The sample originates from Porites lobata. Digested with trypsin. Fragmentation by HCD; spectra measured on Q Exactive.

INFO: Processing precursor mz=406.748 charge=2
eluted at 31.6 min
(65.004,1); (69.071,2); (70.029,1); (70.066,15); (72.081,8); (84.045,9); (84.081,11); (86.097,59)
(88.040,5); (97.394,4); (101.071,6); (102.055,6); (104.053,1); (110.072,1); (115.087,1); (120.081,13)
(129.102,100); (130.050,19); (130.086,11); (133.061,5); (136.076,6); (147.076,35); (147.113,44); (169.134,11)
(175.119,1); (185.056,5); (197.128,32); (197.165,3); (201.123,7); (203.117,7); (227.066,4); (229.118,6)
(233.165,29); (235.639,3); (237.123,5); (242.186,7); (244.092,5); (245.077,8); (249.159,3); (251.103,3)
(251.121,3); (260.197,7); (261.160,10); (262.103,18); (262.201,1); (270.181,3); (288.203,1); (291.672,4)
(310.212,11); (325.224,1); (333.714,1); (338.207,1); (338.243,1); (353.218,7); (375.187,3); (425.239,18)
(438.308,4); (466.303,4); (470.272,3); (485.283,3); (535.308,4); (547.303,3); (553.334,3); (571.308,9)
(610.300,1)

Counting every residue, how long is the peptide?
A total of 7 residues.

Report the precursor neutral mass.
Multiplying (m/z − 1.00728) by 2 gives a neutral mass of 811.481 Da.

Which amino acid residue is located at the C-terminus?
Q (glutamine).

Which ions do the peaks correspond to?
147.076: y1 +Q
262.103: y2 +D
375.187: y3 +I
571.308: y5 +PV
242.186: b2 +IK
438.308: b4 +PV
333.714: b6++ +ID
130.050: y1-NH3
244.092: y2-H2O
245.077: y2-NH3
310.212: PVI internal
325.224: KPV internal
425.239: PVID internal
70.066: immonium P
72.081: immonium V
84.045: immonium Q-NH3
84.081: immonium K-NH3
86.097: immonium L/I
88.040: immonium D
101.071: immonium Q

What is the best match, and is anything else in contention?
IKPVIDQ
P(correct): 0.85

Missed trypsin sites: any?
No missed sites.

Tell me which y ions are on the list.
y1, y2, y3 and y5.

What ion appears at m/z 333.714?
m/z: 333.714 | Ion: b6++ | Description: the first 6 residues (IKPVID), charge 2+